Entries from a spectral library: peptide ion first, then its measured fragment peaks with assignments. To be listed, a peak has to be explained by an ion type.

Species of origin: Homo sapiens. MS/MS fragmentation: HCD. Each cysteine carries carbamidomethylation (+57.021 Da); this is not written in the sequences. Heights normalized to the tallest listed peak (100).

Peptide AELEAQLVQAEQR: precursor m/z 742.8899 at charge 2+
- 730.383 = 100% "y6+"
- 843.469 = 67% "y7+"
- 971.526 = 67% "y8+"
- 631.316 = 66% "y5+"
- 1042.565 = 65% "y9+"
- 201.087 = 63% "b2+"
- 314.171 = 49% "b3+"
- 503.256 = 36% "y4+"
- 243.134 = 29% "int(EL)"
- 1171.609 = 28% "y10+"
- 303.177 = 26% "y2+"
- 432.223 = 19% "y3+"
- 443.213 = 18% "b4+"
- 173.092 = 16% "a2+"
- 614.295 = 14% "y5-NH3+"
- 642.306 = 13% "b6+"
- 954.500 = 13% "y8-NH3+"
- 175.119 = 12% "y1+"
- 1284.693 = 10% "y11+"
- 514.250 = 10% "b5+"
- 329.145 = 9% "int(EAQ)"
- 613.308 = 9% "y5-H2O+"
- 215.139 = 9% "int(EL-CO)"
- 425.205 = 9% "b4-H2O+"
- 755.395 = 9% "b7+"
- 200.103 = 8% "int(AQ)"
- 442.228 = 7% "int(LEAQ)"
- 311.136 = 6% "int(EAQ-H2O)"
- 854.462 = 6% "b8+"
- 415.218 = 6% "a4+"
- 313.188 = 5% "int(AQL)"
- 1154.588 = 5% "y10-NH3+"
- 354.167 = 5% "int(ELE-H2O)"
- 496.240 = 3% "b5-H2O+"
- 183.076 = 3% "b2-H2O+"
- 228.135 = 3% "int(VQ)"
- 372.179 = 3% "int(ELE)"
Chance of being right: 0.99

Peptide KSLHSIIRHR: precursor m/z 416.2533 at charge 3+
- 559.830 = 100% "y9++"
- 459.773 = 26% "y7++"
- 516.315 = 25% "y8++"
- 175.119 = 24% "y1+"
- 410.579 = 23% "parent-NH3+++"
- 110.072 = 19% "Imm-H"
- 551.320 = 12% "y9-NH3++"
- 764.452 = 8% "y6-NH3+"
- 550.825 = 8% "y9-H2O++"
- 391.243 = 7% "y6++"
- 781.478 = 5% "y6+"
- 338.182 = 5% "int(SLH)"
- 312.177 = 5% "y2+"
- 564.338 = 4% "y4-NH3+"
- 410.252 = 4% "parent-H2O+++"
- 112.087 = 3% "Imm-R-NH3"
- 320.171 = 3% "int(SLH-H2O)"
- 677.420 = 3% "y5-NH3+"
- 199.108 = 3% "b2-NH3+"
- 251.149 = 3% "int(LH)"
- 507.805 = 3% "y8-NH3++"
- 450.768 = 2% "y7-H2O++"
- 373.556 = 2% "y9+++"
- 225.097 = 2% "int(HS)"
- 306.851 = 2% "y7+++"
- 157.109 = 2% "y1-H2O+"
- 198.123 = 2% "b2-H2O+"
- 537.325 = 2% "b9++ iso1"
- 581.367 = 2% "y4+"
- 158.092 = 2% "y1-NH3+"
- 101.108 = 1% "a1+"
- 425.215 = 1% "int(SLHS)"
- 536.824 = 1% "b9++"
- 694.447 = 1% "y5+"
Chance of being right: 0.99

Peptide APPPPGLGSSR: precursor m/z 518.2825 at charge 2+
- 867.467 = 100% "y9+"
- 385.711 = 39% "y8++"
- 141.102 = 38% "a2+"
- 434.237 = 37% "y9++"
- 770.415 = 34% "y8+"
- 169.097 = 31% "b2+"
- 673.362 = 23% "y7+"
- 482.764 = 22% "y10++"
- 337.185 = 8% "y7++"
- 266.150 = 7% "b3+"
- 195.113 = 7% "int(PP)"
- 576.309 = 4% "y6+"
- 850.445 = 3% "y9-NH3+"
- 849.455 = 2% "y9-H2O+"
- 167.118 = 2% "int(PP-CO)"
- 406.203 = 2% "y4+"
- 363.203 = 1% "b4+"
- 752.405 = 1% "y8-H2O+"
- 175.119 = 1% "y1+"
Chance of being right: 0.99